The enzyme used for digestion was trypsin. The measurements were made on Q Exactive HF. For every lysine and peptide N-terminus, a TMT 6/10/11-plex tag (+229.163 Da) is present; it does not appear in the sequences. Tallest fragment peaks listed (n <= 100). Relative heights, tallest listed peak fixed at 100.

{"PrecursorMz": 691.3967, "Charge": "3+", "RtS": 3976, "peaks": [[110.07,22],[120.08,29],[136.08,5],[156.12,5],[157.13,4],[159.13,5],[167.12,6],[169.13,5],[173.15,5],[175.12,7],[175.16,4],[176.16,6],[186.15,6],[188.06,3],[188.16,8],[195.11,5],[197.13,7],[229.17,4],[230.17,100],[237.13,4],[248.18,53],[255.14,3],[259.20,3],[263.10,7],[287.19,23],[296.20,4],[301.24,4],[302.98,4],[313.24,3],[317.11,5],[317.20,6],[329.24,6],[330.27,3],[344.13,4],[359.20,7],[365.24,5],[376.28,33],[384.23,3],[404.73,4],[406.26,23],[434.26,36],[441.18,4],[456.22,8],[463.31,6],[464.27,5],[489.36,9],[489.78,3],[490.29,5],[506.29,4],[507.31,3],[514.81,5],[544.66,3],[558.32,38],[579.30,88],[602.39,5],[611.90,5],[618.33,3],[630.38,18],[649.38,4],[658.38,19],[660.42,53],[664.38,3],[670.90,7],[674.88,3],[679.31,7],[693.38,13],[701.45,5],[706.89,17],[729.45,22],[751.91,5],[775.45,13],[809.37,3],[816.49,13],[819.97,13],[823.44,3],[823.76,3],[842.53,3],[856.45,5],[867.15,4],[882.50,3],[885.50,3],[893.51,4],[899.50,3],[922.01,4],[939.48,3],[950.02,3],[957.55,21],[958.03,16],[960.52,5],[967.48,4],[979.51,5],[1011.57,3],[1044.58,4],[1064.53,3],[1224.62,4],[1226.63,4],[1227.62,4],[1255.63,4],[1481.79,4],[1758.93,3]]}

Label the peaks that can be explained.
376.28: y_1 +K, 489.36: y_2 +L, 660.42: y_4 +GN, 775.45: y_5 +D, 514.81: y_7(2+) +PR, 558.32: y_8(2+) +S, 819.97: y_13(2+), 893.51: y_14(2+) +F, 287.19: b_1 +G, 434.26: b_2 +F, 630.38: b_4 +PV, 729.45: b_5 +V, 842.53: b_6 +L, 1044.58: b_8 +DS, 649.38: b_10(2+) +PR, 706.89: b_11(2+) +D, 1011.57: y_7-NH3, 506.29: y_7-NH3(2+), 259.20: a_1, 406.26: a_2, 602.39: a_4, 701.45: a_5, 296.20: PVV internal, 456.22: DSPR internal, 120.08: immonium F, 230.17: tag ion

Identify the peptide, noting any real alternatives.
GFPVVLDSPRDGNLK
Confidence: 99%

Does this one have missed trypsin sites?
The peptide has 1, after R10.

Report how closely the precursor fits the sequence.
Referenced to the computed m/z of 691.4017, the error is -7.2 ppm.